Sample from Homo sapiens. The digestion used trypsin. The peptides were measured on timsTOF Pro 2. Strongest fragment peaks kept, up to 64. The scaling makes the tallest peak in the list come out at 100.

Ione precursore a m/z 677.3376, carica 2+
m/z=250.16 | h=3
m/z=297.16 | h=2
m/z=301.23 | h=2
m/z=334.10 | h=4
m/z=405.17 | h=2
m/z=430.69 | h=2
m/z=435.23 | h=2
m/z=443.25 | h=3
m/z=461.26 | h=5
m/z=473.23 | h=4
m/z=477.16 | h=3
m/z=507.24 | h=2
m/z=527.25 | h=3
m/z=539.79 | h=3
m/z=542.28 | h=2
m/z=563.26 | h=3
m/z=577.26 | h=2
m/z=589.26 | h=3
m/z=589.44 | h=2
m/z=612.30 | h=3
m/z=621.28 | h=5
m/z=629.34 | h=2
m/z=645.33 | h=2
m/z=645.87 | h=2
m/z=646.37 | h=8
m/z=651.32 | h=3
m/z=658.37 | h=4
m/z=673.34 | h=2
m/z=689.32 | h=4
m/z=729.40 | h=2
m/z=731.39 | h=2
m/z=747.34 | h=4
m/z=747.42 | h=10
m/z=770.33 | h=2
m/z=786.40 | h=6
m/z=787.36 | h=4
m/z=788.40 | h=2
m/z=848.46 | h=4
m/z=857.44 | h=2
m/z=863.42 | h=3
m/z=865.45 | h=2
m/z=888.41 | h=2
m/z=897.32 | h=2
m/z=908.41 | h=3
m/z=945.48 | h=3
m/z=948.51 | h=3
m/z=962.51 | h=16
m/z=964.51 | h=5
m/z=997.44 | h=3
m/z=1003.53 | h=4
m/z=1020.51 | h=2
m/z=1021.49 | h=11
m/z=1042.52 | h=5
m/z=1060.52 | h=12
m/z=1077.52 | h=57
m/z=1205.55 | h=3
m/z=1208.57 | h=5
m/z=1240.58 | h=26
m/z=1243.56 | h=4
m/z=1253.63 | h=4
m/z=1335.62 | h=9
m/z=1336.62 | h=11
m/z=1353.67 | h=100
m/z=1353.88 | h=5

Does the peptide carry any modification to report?
No modifications to list.

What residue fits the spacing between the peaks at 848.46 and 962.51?
For a gap of 114.05, the match is asparagine (N), with residue mass 114.04.

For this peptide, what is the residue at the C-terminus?
K (lysine).

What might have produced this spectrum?
LYDNTTGKQWK
Estimated probability: 0.99

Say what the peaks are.
* 461.26 = y3
* 646.37 = y5
* 747.42 = y6
* 848.46 = y7
* 962.51 = y8
* 1077.52 = y9
* 1240.58 = y10
* 1021.49 = b9
* 629.34 = y5-NH3
* 729.40 = y6-H2O
* 945.48 = y8-NH3
* 1060.52 = y9-NH3
* 612.30 = y10-NH3++
* 589.26 = b5-H2O
* 747.34 = b7-H2O

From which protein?
Protein-glutamine gamma-glutamyltransferase E (TGM3, Q08188), residues 401 to 411.

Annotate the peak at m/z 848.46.
m/z 848.46, ion y7, the last 7 residues (TTGKQWK), charge 1+.

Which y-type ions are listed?
y3, y5, y6, y7, y8, y9 and y10.